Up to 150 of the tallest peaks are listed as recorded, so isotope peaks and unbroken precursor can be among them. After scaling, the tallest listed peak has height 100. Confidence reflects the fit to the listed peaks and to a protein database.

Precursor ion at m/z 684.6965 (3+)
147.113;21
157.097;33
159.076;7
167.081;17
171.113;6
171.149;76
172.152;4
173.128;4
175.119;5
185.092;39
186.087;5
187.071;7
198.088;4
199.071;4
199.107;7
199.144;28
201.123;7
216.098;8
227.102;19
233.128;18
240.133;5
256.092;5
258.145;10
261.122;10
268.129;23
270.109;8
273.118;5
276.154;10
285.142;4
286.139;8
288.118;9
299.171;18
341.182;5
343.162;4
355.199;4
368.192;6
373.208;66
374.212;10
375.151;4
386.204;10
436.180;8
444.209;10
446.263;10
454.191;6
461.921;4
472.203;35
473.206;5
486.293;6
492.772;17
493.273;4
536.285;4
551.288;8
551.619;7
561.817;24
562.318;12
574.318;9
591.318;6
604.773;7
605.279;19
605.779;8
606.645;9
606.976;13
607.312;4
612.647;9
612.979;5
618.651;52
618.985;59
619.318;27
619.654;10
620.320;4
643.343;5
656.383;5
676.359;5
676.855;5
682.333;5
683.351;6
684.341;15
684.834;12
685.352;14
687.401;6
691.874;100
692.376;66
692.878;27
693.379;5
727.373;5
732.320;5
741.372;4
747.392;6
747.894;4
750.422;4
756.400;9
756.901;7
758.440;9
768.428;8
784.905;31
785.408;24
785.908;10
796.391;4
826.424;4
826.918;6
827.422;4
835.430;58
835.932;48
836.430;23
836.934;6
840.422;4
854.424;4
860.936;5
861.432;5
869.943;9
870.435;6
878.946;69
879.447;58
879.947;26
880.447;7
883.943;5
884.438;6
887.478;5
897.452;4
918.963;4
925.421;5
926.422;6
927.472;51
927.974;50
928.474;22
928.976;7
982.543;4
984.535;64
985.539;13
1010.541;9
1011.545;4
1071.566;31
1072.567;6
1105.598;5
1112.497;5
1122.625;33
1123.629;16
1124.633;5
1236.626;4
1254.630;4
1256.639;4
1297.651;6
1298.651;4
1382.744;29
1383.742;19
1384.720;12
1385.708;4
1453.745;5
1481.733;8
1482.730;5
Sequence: VVPSTGEPYPTRPANLPEK (0.99)
PTMs: none
Theoretical neutral mass: 2051.0688 Da
Precursor error: -0.5 ppm
Bond coverage: 13 of 18
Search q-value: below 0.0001
Protein: Thioredoxin (MXAN_2256, Q1DA46)
Residues: 255-273
Measured neutral mass: 2051.068 Da
Residues whose order the peaks leave open: P10-R12, P13-N15
Ions assigned:
- y1, 147.113
- internal-PS-CO, 157.097
- internal-TG, 159.076
- internal-PS-H2O, 167.081
- a2, 171.149
- a2 isotope, 172.152
- internal-PS, 185.092
- internal-AN, 186.087
- internal-GE, 187.071
- internal-PT, 199.107
- b2, 199.144
- internal-EP, 227.102
- internal-PY-CO, 233.128
- y2-H2O, 258.145
- internal-PY, 261.122
- internal-PST-H2O, 268.129
- internal-TGE-H2O, 270.109
- y2, 276.154
- internal-PST, 286.139
- internal-TGE, 288.118
- internal-PSTG, 343.162
- y3-H2O, 355.199
- y3, 373.208
- y3 isotope, 374.212
- internal-STGE, 375.151
- internal-PSTGE, 472.203
- internal-PSTGE isotope, 473.206
- y4, 486.293
- y10++, 561.817
- y10++ isotope, 562.318
- y17+++, 618.651
- y17+++ isotope, 618.985
- y17+++ 2nd isotope, 619.318
- y17+++ 3rd isotope, 619.654
- y11++, 643.343
- y12++, 691.874
- y12++ isotope, 692.376
- y12++ 2nd isotope, 692.878
- y12++ 3rd isotope, 693.379
- y13-H2O++, 747.392
- y13-H2O++ isotope, 747.894
- y13++, 756.400
- y13++ isotope, 756.901
- y7, 768.428
- y14++, 784.905
- y14++ isotope, 785.408
- y14++ 2nd isotope, 785.908
- y15-H2O++, 826.424
- y15-NH3++, 826.918
- y15-NH3++ isotope, 827.422
- y15++, 835.430
- y15++ isotope, 835.932
- y15++ 2nd isotope, 836.430
- y15++ 3rd isotope, 836.934
- y16-H2O++, 869.943
- y16++, 878.946
- y16++ isotope, 879.447
- y16++ 2nd isotope, 879.947
- y16++ 3rd isotope, 880.447
- y17-NH3++, 918.963
- y17++, 927.472
- y17++ isotope, 927.974
- y17++ 2nd isotope, 928.474
- y17++ 3rd isotope, 928.976
- y10-NH3, 1105.598
- y10, 1122.625
- y10 isotope, 1123.629
- y10 2nd isotope, 1124.633
- y12, 1382.744
- y12 isotope, 1383.742
Further peaks fit a co-eluting peptide: LGQSPEAIQGIEK, charge 2, m/z 685.37; its peaks: b2 171.113, b3 299.171, b4 386.204, y4 446.263, y5 574.318, y6 687.401, y7 758.440, y8 887.478, y9 984.535, y10 1071.566, y12 1256.639

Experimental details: Sample source (organism): Myxococcus xanthus DK 1622. Recorded for this sample: strain: DK1622 derivative. Protein digestion was performed with trypsin. For these measurements the instrument was Q Exactive.